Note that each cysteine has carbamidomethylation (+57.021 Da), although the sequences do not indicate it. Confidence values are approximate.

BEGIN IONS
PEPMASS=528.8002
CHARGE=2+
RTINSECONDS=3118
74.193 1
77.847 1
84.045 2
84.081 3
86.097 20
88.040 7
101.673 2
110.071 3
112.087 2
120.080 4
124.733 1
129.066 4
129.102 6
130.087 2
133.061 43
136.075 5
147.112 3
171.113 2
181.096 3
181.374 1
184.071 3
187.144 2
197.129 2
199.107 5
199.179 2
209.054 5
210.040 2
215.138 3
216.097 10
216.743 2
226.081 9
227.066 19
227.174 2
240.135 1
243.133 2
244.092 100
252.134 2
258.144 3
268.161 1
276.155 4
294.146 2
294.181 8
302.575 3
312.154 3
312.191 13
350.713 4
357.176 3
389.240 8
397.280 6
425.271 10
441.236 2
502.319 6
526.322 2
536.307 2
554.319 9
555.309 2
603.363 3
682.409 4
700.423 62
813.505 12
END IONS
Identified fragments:
147.112 y(1)
276.155 y(2)
389.240 y(3)
502.319 y(4)
700.423 y(6)
350.713 y(6)++
813.505 y(7)
244.092 b(2)
357.176 b(3)
129.102 y(1)-H2O
130.087 y(1)-NH3
258.144 y(2)-H2O
682.409 y(6)-H2O
226.081 b(2)-H2O
227.066 b(2)-NH3
88.040 a(1)
216.097 a(2)
171.113 int. PT-CO
181.096 int. PT-H2O
187.144 int. TL-CO
197.129 int. TL-H2O
199.107 int. PT
199.179 int. LL-CO
215.138 int. TL
227.174 int. LL
243.133 int. LE
294.181 int. IPT-H2O
312.191 int. IPT
554.319 int. PTLLE
84.045 E-H2O immonium
84.081 K-NH3 immonium
86.097 L/I immonium
Potential peptides: {"DQIPTLLEK": "99%"}
Modifications: none
Elemental formula: C47H81N11O16
Monoisotopic mass: 1055.5863 Da
Mass error: -0.4 ppm
Intensity explained: 74%
Bond coverage: 6 of 8
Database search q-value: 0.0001
Order not shown by the fragments: D1-Q2, P4-T5

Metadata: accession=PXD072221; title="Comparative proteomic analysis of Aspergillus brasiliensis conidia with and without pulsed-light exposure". The sample was prepared from Aspergillus brasiliensis CBS 101740. Sample details: strain: CBS 101740; material: conidia; treatment: untreated control; dose: 0 J/cm2. Protease: trypsin. Spectra from Q Exactive HF.